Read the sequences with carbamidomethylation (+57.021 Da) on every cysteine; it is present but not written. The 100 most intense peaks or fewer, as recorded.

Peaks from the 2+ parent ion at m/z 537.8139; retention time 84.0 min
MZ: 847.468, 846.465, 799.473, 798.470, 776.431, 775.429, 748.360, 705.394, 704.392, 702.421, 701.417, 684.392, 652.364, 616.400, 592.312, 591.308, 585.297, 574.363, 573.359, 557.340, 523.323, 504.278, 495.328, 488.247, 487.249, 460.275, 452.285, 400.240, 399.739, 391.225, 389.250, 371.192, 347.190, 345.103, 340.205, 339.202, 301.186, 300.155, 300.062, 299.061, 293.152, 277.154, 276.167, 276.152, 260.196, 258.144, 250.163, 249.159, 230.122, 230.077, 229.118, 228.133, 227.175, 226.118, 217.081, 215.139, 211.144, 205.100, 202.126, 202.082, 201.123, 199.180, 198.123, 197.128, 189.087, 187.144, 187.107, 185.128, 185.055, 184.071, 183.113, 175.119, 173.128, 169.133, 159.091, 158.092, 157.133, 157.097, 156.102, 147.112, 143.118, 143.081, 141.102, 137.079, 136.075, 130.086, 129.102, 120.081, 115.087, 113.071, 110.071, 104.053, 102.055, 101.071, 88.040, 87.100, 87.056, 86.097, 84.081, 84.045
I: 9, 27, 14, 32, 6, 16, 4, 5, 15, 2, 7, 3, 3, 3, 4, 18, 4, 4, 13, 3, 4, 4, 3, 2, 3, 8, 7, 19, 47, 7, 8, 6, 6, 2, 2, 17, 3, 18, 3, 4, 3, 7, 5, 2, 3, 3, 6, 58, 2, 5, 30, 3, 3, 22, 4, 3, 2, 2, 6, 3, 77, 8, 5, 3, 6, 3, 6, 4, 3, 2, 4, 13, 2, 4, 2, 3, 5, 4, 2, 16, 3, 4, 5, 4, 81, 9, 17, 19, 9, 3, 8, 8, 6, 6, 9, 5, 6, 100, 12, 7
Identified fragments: 147.112 y1, 276.152 y2, 347.190 y3, 460.275 y4, 573.359 y5, 701.417 y6, 798.470 y7, 399.739 y7(2+), 277.154 b2, 129.102 y1-18, 130.086 y1-17, 258.144 y2-18, 684.392 y6-17, 391.225 y7-17(2+), 249.159 a2, 157.133 int(LA-28), 185.128 int(LA), 198.123 int(PQ-28), 199.180 int(LL-28), 211.144 int(LP), 226.118 int(PQ), 227.175 int(LL), 339.202 int(LPQ), 452.285 int(LPQL), 523.323 int(PQLLA), 652.364 int(PQLLAE), 84.045 imm. E-18, 84.081 imm. K-17, 86.097 imm. L/I, 101.071 imm. Q, 102.055 imm. E, 136.075 imm. Y, 87.100 imm. L/I iso1, 137.079 imm. Y iso1, 250.163 a2 iso1, 340.205 int(LPQ) iso1, 400.240 y7(2+) iso1, 574.363 y5 iso1, 702.421 y6 iso1, 799.473 y7 iso1
Interpretation: YLPQLLAEK
Confidence: 0.99
Formula: C51H83N11O14 | Mass error: +1.1 ppm | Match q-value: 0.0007 | Taxon: Sparus aurata | Precursor neutral mass: 1073.613 Da | Order not shown by the fragments: Y1-L2
Probably mixed in: DIAALSDTIR, charge 2, m/z 537.79; its peaks: 175.119 y1, 229.118 b2, 300.155 b3, 371.192 b4, 389.250 y3, 504.278 y4, 591.308 y5, 704.392 y6, 775.429 y7, 846.465 y8

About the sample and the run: Biological source: Sparus aurata. Conditions of this sample: material: skin mucus; treatment: hypoxia. For digestion, trypsin was used. The measurements were made on Q Exactive.